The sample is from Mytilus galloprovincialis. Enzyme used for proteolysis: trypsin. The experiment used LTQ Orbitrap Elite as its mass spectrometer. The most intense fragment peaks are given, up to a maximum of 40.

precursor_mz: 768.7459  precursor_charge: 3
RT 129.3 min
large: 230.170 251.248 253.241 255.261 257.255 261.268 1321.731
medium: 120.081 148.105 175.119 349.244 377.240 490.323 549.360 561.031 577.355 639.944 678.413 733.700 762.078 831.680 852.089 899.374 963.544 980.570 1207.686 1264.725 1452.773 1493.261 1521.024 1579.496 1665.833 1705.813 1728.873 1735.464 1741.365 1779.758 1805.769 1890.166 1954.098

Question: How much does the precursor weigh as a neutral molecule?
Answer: Evaluating 3 × (m/z − 1.00728) gives 2303.216 Da.

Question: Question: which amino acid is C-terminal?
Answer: R (arginine).

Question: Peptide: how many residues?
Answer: Its length is 16 residues.

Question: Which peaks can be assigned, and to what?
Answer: y1+ +R = 175.119 | y6+ = 980.570 | y8+ +NL = 1207.686 | y9+ +G = 1264.725 | y10+ +G = 1321.731 | y11+ +M = 1452.773 | b1+ +[TMT6plex]-F = 377.240 | b2+ +I = 490.323 | b3+ +S = 577.355 | y3-NH3+ = 678.413 | y6-NH3+ = 963.544 | a1+ = 349.244 | a3+ = 549.360 | immonium F = 120.081 | tag ion = 230.170

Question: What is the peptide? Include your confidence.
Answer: [TMT6plex]-FISM[Oxidation]QMGGNLGEVYK[TMT6plex]R - probable, 85%; or [TMT6plex]-FISMQM[Oxidation]GGNLGEVYK[TMT6plex]R - outside chance, 15%
These differ only in where the modification sits.

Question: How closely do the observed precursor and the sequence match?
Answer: Calculated m/z 768.7463 implies an error of -0.6 ppm.

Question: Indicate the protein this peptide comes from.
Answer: Arginine kinase (MGAL_10B039074, A0A8B6G3L2), residues 246 to 261.

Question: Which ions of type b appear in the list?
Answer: b1, b2 and b3.

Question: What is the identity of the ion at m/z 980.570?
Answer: m/z 980.570 = y6+; the last 6 residues (GEVYKR), charge 1+.